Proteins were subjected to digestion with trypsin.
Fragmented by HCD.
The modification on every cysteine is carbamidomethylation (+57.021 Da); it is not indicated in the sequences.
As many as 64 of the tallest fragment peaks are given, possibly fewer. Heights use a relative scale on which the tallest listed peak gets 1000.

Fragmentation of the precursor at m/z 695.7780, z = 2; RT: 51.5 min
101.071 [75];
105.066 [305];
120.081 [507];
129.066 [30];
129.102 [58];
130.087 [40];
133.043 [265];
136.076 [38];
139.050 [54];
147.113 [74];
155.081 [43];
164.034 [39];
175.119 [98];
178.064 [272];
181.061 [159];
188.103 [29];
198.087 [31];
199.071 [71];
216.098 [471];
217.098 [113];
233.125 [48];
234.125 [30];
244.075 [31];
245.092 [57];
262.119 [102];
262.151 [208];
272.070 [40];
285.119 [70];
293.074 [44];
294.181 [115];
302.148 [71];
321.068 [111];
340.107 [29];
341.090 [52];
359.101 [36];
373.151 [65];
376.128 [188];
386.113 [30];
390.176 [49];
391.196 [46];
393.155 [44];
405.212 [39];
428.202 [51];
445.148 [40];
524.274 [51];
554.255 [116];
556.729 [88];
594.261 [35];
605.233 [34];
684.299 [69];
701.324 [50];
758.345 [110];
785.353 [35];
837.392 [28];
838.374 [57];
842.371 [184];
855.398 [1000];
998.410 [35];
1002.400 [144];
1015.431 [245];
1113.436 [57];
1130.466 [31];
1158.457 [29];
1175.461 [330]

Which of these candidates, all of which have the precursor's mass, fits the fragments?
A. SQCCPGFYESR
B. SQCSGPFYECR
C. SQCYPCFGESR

A

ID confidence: 0.99
Fragment assignments: [(101.071, "imm. Q"), (120.081, "imm. F"), (133.043, "imm. C(cam)"), (136.076, "imm. Y"), (155.081, "int. PG"), (175.119, "y1"), (188.103, "a2"), (198.087, "b2-H2O"), (199.071, "b2-NH3"), (216.098, "b2"), (262.151, "y2"), (293.074, "int. CC-CO"), (302.148, "int. PGF"), (321.068, "int. CC"), (359.101, "b3-NH3"), (376.128, "b3"), (391.196, "y3"), (428.202, "y7^2"), (554.255, "y4"), (684.299, "y5-NH3"), (701.324, "y5"), (758.345, "y6"), (837.392, "y7-H2O"), (838.374, "y7-NH3"), (855.398, "y7"), (998.410, "y8-NH3"), (1015.431, "y8"), (1175.461, "y9")]
Probably mixed in: FNQCGTCTEFK (2+, m/z 696.29): y1 147.113, b2 262.119, y2 294.181, b3 390.176, y4 524.274, y6 785.353, y7 842.371, y8 1002.400, y9 1130.466